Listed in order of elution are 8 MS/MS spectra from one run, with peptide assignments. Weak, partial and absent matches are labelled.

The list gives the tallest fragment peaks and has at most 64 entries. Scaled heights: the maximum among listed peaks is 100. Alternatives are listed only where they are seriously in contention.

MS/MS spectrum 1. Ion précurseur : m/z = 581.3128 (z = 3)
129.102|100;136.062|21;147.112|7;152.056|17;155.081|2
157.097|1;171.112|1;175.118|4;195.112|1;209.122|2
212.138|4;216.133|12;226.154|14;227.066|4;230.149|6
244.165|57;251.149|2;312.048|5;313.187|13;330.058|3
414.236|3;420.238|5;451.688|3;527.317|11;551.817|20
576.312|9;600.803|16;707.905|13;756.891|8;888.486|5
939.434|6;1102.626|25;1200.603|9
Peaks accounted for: 147.112 [y1 +K]; 244.165 [y2 +P]; 527.317 [y5 +PSV]; 1200.603 [y11]; 600.803 [y11(2+)]; 756.891 [y14(2+) +PSK]; 230.149 [b2 +KT]; 414.236 [b4 +PS]; 129.102 [y1-H2O]; 226.154 [y2-H2O]; 1102.626 [y11-H3PO4]; 551.817 [y11-H3PO4(2+)]; 707.905 [y14-H3PO4(2+)]; 212.138 [b2-H2O]; 195.112 [internal PP]; 216.133 [internal SK]; 313.187 [internal PSK]
Sequence: KTPSKPPAQLS(ph)PSVPK
Certainty: 90%
Molecular formula: C75H129N20O25P
Error: -0.6 ppm
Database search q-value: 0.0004
Observed mass: 1740.917 Da

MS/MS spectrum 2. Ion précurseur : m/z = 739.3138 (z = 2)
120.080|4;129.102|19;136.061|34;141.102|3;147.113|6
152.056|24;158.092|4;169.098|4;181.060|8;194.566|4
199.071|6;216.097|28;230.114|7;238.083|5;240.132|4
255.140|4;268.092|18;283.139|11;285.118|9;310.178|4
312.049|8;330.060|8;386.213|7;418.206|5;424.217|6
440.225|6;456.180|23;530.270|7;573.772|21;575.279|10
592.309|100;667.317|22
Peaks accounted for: 147.113 [y1 +K]; 310.178 [y2 +Y]; 424.217 [y3 +N]; 592.309 [y5 +PA]; 216.097 [b2 +SQ]; 129.102 [y1-H2O]; 575.279 [y5-NH3]; 199.071 [b2-NH3]; 285.118 [b3-H2O]; 283.139 [internal PAN]
Sequence: SQSTTS(ph)DVPANYK
Certainty: 30%
Lower-ranked matches: SQS(ph)TTSDVPANYK (confidence 30%); SQSTT(ph)SDVPANYK (confidence 20%); SQST(ph)TSDVPANYK (confidence 10%)
Observed mass: 1476.613 Da

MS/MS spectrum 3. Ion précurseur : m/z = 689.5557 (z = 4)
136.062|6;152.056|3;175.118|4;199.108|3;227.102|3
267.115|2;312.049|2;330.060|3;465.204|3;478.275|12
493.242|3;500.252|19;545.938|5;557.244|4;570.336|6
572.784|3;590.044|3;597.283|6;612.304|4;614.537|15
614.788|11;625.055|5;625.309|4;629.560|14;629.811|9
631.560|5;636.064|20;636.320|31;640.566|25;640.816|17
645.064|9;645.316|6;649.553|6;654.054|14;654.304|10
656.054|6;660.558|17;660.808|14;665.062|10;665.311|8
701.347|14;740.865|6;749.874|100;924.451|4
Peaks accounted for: 175.118 [y1 +R]; 570.336 [y5]; 478.275 [y9(2+)]; 701.347 [y13(2+)]; 749.874 [y14(2+) +P]; 500.252 [y14(3+)]; 545.938 [y15(3+) +H]; 612.304 [y18(3+) +AGA]; 597.283 [y22(4+)]; 740.865 [y14-H2O(2+)]; 665.062 [parent-H3PO4(4+)]; 665.311 [parent-H3PO4(4+) 13C]
Sequence: T(ph)TSVRS(ph)EAGAHPEGMEGATRPGLQR
Certainty: 20%
Lower-ranked matches: TT(ph)SVRS(ph)EAGAHPEGMEGATRPGLQR (confidence 15%); TTS(ph)VRS(ph)EAGAHPEGMEGATRPGLQR (confidence 15%); T(ph)TS(ph)VRSEAGAHPEGMEGATRPGLQR (confidence 15%)
Observed mass: 2754.194 Da

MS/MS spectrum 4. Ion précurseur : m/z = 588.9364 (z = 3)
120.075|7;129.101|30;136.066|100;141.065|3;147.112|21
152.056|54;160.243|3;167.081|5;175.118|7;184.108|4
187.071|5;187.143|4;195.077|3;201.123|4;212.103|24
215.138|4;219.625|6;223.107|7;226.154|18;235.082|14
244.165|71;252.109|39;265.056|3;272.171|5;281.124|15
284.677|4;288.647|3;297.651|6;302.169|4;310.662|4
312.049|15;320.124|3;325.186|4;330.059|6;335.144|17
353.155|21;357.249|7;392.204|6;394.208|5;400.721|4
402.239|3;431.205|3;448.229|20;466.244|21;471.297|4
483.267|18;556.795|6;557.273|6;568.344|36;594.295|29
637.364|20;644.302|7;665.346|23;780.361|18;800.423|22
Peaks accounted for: 147.112 [y1 +K]; 244.165 [y2 +P]; 357.249 [y3 +L]; 471.297 [y4 +N]; 568.344 [y5 +P]; 284.677 [y5(2+)]; 252.109 [b2 +NH]; 353.155 [b3 +T]; 466.244 [b4 +L]; 594.295 [b5 +Q]; 297.651 [b5(2+)]; 665.346 [b6 +A]; 780.361 [b7 +D]; 129.101 [y1-H2O]; 226.154 [y2-H2O]; 637.364 [y6-H3PO4]; 800.423 [y7-H3PO4]; 400.721 [y7-H3PO4(2+)]; 235.082 [b2-NH3]; 335.144 [b3-H2O]; 448.229 [b4-H2O]; 288.647 [b5-H2O(2+)]; 184.108 [internal PN-CO]; 187.071 [internal AD]; 187.143 [internal TL-CO]; 212.103 [internal PN]; 215.138 [internal TL]; 265.056 [internal S(ph)P]; 325.186 [internal PNL]
Sequence: NHTLQADSYS(ph)PNLPK
Certainty: 98%
Molecular formula: C73H114N21O28P
Error: -0.3 ppm
Observed mass: 1763.787 Da

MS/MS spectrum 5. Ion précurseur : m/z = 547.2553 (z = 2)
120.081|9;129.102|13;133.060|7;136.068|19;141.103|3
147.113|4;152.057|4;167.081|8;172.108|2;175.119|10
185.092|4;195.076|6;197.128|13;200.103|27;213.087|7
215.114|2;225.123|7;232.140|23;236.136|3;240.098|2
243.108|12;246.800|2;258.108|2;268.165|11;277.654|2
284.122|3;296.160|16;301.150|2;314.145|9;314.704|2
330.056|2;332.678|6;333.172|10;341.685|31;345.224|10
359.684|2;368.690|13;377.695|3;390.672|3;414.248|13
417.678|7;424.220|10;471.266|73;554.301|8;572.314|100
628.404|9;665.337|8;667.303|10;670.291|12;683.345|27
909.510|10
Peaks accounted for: 175.119 [y1 +R]; 232.140 [y2 +G]; 345.224 [y3 +L]; 670.291 [y6 +TGS(ph)]; 225.123 [b2 +(pyro)-QL]; 296.160 [b3 +A]; 424.220 [b4 +Q]; 215.114 [y2-NH3]; 414.248 [y4-H3PO4]; 471.266 [y5-H3PO4]; 236.136 [y5-H3PO4(2+)]; 572.314 [y6-H3PO4]; 390.672 [y7-H2O(2+)]; 197.128 [a2]; 268.165 [a3]; 172.108 [internal AQ-CO]; 200.103 [internal AQ]; 301.150 [internal AQT]
Sequence: (pyro)-QLAQTGS(ph)LGR
Certainty: 99%
Molecular formula: C42H73N14O18P
Error: -0.4 ppm
Observed mass: 1092.496 Da

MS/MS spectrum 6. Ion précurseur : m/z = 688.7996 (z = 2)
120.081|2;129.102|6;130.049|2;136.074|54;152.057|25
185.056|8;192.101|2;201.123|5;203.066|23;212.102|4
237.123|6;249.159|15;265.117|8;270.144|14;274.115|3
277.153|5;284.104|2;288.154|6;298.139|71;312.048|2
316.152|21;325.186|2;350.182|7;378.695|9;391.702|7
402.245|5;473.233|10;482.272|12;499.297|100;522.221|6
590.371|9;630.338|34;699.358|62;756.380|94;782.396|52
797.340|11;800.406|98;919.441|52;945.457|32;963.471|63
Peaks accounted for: 402.245 [y3 +NLR]; 499.297 [y4 +P]; 630.338 [y5 +M]; 797.340 [y6 +S(ph)]; 203.066 [b2 +DS]; 316.152 [b3 +L]; 482.272 [y4-NH3]; 699.358 [y6-H3PO4]; 350.182 [y6-H3PO4(2+)]; 800.406 [y7-H3PO4]; 963.471 [y8-H3PO4]; 522.221 [y8-H2O(2+)]; 185.056 [b2-H2O]; 298.139 [b3-H2O]; 288.154 [a3]; 201.123 [internal SL]; 212.102 [internal PN]; 237.123 [internal YT-CO]; 249.159 [internal LY-CO]; 265.117 [internal YT]; 277.153 [internal LY]; 325.186 [internal PNL]; 136.074 [imm(Y)]
Sequence: DSLYTS(ph)MPNLR
Certainty: 99%
Molecular formula: C55H90N15O22PS
Error: +0.2 ppm
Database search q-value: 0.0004
Observed mass: 1375.585 Da

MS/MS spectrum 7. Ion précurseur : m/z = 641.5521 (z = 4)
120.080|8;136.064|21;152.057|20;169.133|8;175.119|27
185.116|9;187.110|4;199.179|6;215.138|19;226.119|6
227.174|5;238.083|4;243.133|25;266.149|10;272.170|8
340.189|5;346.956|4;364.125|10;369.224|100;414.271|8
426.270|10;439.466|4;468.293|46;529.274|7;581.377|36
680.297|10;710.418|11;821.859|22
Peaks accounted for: 175.119 [y1 +R]; 272.170 [y2 +P]; 369.224 [y3 +P]; 185.116 [y3(2+)]; 468.293 [y4 +V]; 581.377 [y5 +L]; 710.418 [y6 +E]; 243.133 [b2 +LE]; 340.189 [b3 +P]; 821.859 [b15-H3PO4(2+)]; 215.138 [a2]; 364.125 [internal PVS(ph)]
Sequence: LEPVS(ph)PPS(ph)PPHTDPELELVPPR
Certainty: 60%
Lower-ranked matches: LEPVSPPS(ph)PPHT(ph)DPELELVPPR (confidence 15%); LEPVS(ph)PPSPPHT(ph)DPELELVPPR (confidence 15%)
Observed mass: 2562.179 Da

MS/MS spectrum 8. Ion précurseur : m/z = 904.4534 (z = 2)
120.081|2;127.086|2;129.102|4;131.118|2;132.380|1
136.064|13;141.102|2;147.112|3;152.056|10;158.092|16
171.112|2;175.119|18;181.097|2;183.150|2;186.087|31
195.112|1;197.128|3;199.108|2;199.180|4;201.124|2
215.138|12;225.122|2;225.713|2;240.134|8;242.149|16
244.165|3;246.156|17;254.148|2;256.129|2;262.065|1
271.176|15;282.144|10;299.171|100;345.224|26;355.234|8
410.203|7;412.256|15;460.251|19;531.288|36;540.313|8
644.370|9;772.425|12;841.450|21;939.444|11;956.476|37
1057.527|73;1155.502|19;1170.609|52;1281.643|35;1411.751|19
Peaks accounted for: 175.119 [y1 +R]; 246.156 [y2 +A]; 345.224 [y3 +V]; 460.251 [y4 +D]; 531.288 [y5 +A]; 644.370 [y6 +I]; 772.425 [y7 +Q]; 1155.502 [y10 +TDS(ph)]; 186.087 [b2 +NA]; 299.171 [b3 +L]; 412.256 [b4 +L]; 540.313 [b5 +Q]; 841.450 [y8-H3PO4]; 956.476 [y9-H3PO4]; 1057.527 [y10-H3PO4]; 1170.609 [y11-H3PO4]; 1411.751 [y13-H3PO4]; 282.144 [b3-NH3]; 158.092 [a2]; 271.176 [a3]; 171.112 [internal VA]; 197.128 [internal LT-H2O]; 215.138 [internal LT]; 242.149 [internal LQ]; 355.234 [internal LLQ]
Sequence: NALLQLTDS(ph)QIADVAR
Certainty: 99%
Molecular formula: C73H127N22O29P
Error: +2.5 ppm
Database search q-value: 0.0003
Observed mass: 1806.892 Da

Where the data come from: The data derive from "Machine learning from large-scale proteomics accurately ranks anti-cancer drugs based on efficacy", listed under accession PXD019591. Source species: Homo sapiens. Urea lysis, trypsin digestion, Oasis HLB desalting, TiO2 phosphopeptide enrichment; LC-MS/MS on Dionex UltiMate 3000 with Q Exactive Plus, 60 min gradient, data-dependent HCD acquisition. Digested with trypsin. The data come from Q Exactive Plus.